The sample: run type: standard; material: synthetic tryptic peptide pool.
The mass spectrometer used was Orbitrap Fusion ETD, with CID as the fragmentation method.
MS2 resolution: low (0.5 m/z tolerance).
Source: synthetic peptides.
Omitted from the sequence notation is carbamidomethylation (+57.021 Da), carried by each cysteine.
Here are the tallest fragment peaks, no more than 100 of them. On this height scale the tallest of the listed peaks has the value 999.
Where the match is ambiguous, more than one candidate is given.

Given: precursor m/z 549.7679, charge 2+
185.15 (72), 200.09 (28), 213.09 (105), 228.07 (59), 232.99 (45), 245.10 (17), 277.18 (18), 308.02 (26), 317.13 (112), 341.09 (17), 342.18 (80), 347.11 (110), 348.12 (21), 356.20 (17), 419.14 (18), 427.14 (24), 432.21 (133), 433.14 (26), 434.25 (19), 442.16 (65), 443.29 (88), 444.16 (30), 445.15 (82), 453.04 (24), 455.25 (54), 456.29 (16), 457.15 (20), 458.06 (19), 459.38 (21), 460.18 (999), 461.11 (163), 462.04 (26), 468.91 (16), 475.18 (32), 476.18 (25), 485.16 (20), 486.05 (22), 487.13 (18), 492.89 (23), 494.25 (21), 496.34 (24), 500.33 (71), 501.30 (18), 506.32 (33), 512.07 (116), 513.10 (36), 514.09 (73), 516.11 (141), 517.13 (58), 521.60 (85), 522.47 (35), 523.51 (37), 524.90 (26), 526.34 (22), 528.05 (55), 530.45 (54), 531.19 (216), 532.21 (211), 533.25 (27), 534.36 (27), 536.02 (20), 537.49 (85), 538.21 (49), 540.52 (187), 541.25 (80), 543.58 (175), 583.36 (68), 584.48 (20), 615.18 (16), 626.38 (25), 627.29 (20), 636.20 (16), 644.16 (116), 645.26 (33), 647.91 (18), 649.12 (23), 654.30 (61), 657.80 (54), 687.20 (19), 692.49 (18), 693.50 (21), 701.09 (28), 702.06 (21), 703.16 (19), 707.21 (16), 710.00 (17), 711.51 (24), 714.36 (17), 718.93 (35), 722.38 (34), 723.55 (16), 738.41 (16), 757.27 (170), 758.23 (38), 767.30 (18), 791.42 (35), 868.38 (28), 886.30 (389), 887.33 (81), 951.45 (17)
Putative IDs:
#1 VLELQAHCE: very strong, 99%
Chemical formula: C46H75N13O16S
Theoretical neutral mass: 1097.5175 Da
Precursor error: +3.4 ppm
Intensity explained: 30%
Observed mass: 1097.521 Da
What each peak is:
| m/z | ion |
|---|---|
| 308.02 | y2 |
| 445.15 | y3 |
| 516.11 | y4 |
| 644.16 | y5 |
| 757.27 | y6 |
| 886.30 | y7 |
| 213.09 | b2 |
| 342.18 | b3 |
| 455.25 | b4 |
| 583.36 | b5 |
| 654.30 | b6 |
| 791.42 | b7 |
| 868.38 | y7-H2O |
| 185.15 | a2 |
| 540.52 | precursor-H2O++ |
| 456.29 | b4 iso1 |
| 517.13 | y4 iso1 |
| 584.48 | b5 iso1 |
| 645.26 | y5 iso1 |
| 758.23 | y6 iso1 |
| 887.33 | y7 iso1 |